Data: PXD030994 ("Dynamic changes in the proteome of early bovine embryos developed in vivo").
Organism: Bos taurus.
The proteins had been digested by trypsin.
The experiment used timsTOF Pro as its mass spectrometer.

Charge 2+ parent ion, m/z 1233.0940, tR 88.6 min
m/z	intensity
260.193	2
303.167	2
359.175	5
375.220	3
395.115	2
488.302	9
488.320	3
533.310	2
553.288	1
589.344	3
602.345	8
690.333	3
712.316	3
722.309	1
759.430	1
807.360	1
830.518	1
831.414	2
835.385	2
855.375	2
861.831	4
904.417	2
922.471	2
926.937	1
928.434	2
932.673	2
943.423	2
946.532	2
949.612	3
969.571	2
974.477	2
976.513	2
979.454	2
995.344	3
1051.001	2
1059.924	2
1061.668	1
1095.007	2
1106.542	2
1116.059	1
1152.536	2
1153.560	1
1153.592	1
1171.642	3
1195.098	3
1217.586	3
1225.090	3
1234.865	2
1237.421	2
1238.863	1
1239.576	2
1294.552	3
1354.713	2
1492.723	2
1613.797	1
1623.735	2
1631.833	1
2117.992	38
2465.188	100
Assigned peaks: [(260.193, "y_2+"), (375.220, "y_3+"), (488.302, "y_4+"), (602.345, "y_5+"), (1171.642, "y_10+"), (2117.992, "y_19+"), (1116.059, "y_20++"), (835.385, "b_7+"), (979.454, "b_9+"), (1294.552, "b_12+"), (1051.001, "y_19-NH3++"), (904.417, "b_8-H2O+"), (2465.188, "precursor+")]
Peptide: AYIPNFESGSNNPVMEINLDLK (probable)
Bonds covered: 9 of 21
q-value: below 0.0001
Protein: Low-density lipoprotein receptor-related protein 2 (LRP2, F1N6H1)
Location: 4115-4136
Observed mass: 2464.173 Da